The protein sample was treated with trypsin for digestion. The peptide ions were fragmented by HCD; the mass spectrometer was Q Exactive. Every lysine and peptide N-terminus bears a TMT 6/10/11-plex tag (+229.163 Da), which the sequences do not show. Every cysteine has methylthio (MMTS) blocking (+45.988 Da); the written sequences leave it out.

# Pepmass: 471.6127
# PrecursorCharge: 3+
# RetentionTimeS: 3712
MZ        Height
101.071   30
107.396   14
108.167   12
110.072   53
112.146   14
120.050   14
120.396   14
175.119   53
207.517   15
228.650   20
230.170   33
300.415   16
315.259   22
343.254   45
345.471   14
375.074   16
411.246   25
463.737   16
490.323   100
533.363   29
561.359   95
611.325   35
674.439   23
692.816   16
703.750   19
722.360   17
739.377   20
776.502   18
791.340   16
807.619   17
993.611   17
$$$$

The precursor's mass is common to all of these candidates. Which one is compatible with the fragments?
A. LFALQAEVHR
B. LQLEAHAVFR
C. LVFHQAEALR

Candidate A: LFALQAEVHR.

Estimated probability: 99%
Labelled peaks:
101.071,imm Q
110.072,imm H
175.119,y_1
230.170,tag ion
315.259,a_1
343.254,b_1
411.246,y_3
490.323,b_2
533.363,a_3
561.359,b_3
611.325,y_5
674.439,b_4
722.360,y_6-NH3
739.377,y_6